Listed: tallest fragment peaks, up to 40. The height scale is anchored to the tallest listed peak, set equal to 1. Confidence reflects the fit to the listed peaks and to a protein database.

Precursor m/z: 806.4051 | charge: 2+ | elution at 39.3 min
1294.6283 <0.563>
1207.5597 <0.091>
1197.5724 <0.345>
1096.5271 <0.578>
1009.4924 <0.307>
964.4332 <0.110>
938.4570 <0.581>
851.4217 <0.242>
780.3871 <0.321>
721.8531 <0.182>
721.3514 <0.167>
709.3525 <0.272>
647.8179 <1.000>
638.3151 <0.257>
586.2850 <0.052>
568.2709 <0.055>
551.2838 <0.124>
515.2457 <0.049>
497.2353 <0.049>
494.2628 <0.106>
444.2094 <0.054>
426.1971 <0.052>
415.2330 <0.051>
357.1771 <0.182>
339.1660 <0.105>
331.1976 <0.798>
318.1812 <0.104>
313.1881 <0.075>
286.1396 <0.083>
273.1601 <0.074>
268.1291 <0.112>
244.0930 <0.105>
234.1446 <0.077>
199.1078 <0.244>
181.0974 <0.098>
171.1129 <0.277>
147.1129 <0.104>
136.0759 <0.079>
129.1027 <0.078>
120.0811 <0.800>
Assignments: F immonium 120.08, y1-H2O 129.10, Y immonium 136.08, y1 147.11, b2 171.11, PT-H2O internal 181.10, PT internal 199.11, y2 234.14, PTS-H2O internal 268.13, PTS internal 286.14, y3-H2O 313.19, b3 318.18, y3 331.20, PTSA internal 357.18, b4 415.23, PTSAS internal 444.21, y4 494.26, PTSASA internal 515.25, y5 551.28, y6 638.32, y14(2+) 647.82, y7 709.35, y15(2+) 721.35, y15(2+) isotope 721.85, y8 780.39, y9 851.42, y10 938.46, y11 1009.49, y12 1096.53, y13 1197.57, y14 1294.63
Peptide matches:
- LGFPTSASAAASGYPSK 0.99
PTMs: none | Monoisotopic mass: 1610.7940 Da | From protein: Transcription factor Gibbin (AHDC1, Q5TGY3) | Measured neutral mass: 1610.796 Da | Residues whose order the peaks leave open: L1-G2

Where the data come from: organism=Homo sapiens. Tandem mass spectra were obtained by HCD.